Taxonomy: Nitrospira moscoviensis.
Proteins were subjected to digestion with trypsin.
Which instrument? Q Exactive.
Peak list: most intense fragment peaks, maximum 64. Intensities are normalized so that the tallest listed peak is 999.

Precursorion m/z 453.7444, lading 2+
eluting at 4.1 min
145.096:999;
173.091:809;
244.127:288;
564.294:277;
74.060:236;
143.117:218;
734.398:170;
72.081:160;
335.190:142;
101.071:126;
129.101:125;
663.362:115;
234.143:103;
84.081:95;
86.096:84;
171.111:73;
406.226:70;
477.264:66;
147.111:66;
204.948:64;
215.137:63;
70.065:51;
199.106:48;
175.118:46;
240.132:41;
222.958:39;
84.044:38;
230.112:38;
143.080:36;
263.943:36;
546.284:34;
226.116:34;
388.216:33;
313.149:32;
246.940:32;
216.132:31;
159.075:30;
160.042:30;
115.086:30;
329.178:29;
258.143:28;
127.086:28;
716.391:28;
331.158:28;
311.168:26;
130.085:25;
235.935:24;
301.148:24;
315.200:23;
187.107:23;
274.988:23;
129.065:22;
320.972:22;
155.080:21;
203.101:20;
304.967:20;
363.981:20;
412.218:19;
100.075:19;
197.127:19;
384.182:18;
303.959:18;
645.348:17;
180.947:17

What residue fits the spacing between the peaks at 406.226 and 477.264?
Subtraction gives 71.038, which matches the residue mass of alanine (A) (71.037).

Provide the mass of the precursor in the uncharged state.
Neutral mass: 905.474 Da; formula: (m/z − 1.00728) × 2.

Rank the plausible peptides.
TAAVSAATSK (high)

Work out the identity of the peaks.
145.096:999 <a2>;
173.091:809 <b2>;
244.127:288 <b3>;
564.294:277 <y6>;
74.060:236 <a1>;
143.117:218 <internal-AV-CO>;
734.398:170 <y8>;
72.081:160 <V immonium>;
335.190:142 <y3>;
101.071:126 <?>;
129.101:125 <y1-H2O>;
663.362:115 <y7>;
234.143:103 <y2>;
84.081:95 <K-NH3 immonium>;
86.096:84 <?>;
171.111:73 <internal-AV>;
406.226:70 <y4>;
477.264:66 <y5>;
147.111:66 <y1>;
204.948:64 <?>;
215.137:63 <?>;
70.065:51 <?>;
199.106:48 <?>;
175.118:46 <?>;
240.132:41 <internal-AVS-H2O>;
222.958:39 <?>;
84.044:38 <?>;
230.112:38 <internal-SAA>;
143.080:36 <internal-AA>;
263.943:36 <?>;
546.284:34 <y6-H2O>;
226.116:34 <b3-H2O>;
388.216:33 <y4-H2O>;
313.149:32 <?>;
246.940:32 <?>;
216.132:31 <a3>;
159.075:30 <internal-SA>;
160.042:30 <?>;
115.086:30 <internal-AA-CO>;
329.178:29 <internal-AAVS>;
258.143:28 <internal-AVS>;
127.086:28 <?>;
716.391:28 <y8-H2O>;
331.158:28 <internal-SAAT>;
311.168:26 <?>;
130.085:25 <y1-NH3>;
235.935:24 <?>;
301.148:24 <?>;
315.200:23 <?>;
187.107:23 <internal-VS>;
274.988:23 <?>;
129.065:22 <?>;
320.972:22 <?>;
155.080:21 <b2-H2O>;
203.101:20 <?>;
304.967:20 <?>;
363.981:20 <?>;
412.218:19 <b5-H2O>;
100.075:19 <?>;
197.127:19 <?>;
384.182:18 <?>;
303.959:18 <?>;
645.348:17 <y7-H2O>;
180.947:17 <?>

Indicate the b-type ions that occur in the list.
b2 and b3.

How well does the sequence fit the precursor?
The computed m/z is 453.7482; the error is therefore -8.3 ppm.

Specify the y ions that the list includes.
y1, y2, y3, y4, y5, y6, y7 and y8.